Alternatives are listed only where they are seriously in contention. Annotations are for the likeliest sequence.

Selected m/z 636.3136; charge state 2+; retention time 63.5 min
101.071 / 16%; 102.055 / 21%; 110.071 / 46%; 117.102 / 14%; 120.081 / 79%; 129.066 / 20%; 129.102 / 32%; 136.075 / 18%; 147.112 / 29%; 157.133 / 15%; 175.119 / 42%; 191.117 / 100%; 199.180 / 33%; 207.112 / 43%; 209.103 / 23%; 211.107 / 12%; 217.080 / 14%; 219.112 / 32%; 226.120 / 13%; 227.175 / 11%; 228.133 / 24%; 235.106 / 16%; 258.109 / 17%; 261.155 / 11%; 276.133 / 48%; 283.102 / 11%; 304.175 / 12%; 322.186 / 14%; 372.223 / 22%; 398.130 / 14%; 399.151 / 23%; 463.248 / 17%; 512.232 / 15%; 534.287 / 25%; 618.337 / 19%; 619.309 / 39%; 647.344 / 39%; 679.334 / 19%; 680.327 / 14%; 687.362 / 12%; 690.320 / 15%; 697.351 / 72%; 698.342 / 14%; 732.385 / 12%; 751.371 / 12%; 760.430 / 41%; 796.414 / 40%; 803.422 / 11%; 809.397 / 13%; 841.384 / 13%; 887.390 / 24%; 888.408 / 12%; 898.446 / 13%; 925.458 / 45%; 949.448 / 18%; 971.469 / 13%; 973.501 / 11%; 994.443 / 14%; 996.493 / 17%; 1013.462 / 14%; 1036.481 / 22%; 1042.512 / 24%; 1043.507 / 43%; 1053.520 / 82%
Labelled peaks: 147.112 y1, 463.248 y5, 534.287 y6, 697.351 y7, 796.414 y8, 925.458 y9, 996.493 y10, 1053.520 y11, 219.112 b2, 276.133 b3, 129.102 y1-H2O, 679.334 y7-H2O, 680.327 y7-NH3, 1036.481 y11-NH3, 191.117 a2, 101.071 int. GA-CO, 129.066 int. GA, 207.112 int. YA-CO, 235.106 int. YA, 258.109 int. GAE, 102.055 imm. E, 120.081 imm. F, 136.075 imm. Y
Proposed sequence: AFGAEVYATAGSK [99%]
Molecular formula: C57H86N14O19; Monoisotopic mass: 1270.6194 Da; Share of listed intensity explained: 51%; Bonds covered: 8 of 12; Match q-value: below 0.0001; Residues the ladder does not order: A1-F2, T9-S12

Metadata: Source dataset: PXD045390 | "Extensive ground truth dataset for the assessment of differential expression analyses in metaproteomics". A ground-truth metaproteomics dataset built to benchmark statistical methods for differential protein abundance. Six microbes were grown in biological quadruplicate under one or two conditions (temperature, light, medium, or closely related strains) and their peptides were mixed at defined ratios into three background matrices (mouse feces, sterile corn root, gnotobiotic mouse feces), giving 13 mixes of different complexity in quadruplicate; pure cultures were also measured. The proteins underwent trypsin digestion. Instrument and fragmentation method: Orbitrap Exploris 480, HCD.